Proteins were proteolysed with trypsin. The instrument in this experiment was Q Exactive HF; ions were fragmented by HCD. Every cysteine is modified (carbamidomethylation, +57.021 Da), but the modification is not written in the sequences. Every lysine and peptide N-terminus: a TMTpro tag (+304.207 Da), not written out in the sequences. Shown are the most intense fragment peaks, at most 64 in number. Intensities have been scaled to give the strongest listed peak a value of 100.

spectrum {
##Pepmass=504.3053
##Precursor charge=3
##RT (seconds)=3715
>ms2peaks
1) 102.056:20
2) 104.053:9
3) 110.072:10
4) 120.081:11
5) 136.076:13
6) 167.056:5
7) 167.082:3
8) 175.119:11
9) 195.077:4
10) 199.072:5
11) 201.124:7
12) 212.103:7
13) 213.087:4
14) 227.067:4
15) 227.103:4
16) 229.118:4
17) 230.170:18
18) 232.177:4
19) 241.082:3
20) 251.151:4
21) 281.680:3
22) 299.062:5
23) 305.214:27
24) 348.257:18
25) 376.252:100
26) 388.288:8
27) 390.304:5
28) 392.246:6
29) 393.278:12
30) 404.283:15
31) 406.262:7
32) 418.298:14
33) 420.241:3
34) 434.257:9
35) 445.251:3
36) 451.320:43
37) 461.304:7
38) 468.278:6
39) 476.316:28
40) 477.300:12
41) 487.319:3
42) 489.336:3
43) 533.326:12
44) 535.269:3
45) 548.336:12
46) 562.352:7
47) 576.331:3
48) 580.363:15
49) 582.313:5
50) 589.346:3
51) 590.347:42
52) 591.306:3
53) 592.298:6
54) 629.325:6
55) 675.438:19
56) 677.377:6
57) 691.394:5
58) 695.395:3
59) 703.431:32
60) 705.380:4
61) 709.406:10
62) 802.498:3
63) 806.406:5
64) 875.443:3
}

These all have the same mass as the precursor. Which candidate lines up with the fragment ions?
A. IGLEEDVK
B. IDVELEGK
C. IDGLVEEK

Result: C, IDGLVEEK. Count the b and y ions that match: 2 for A, 3 for B and 8 for C.

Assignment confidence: 0.99
What each peak is:
451.320: y1
580.363: y2
709.406: y3
418.298: b1
533.326: b2
590.347: b3
703.431: b4
802.498: b5
281.680: y2-H2O++
691.394: y3-H2O
390.304: a1
562.352: a3
675.438: a4
102.056: immonium E
305.214: intact tag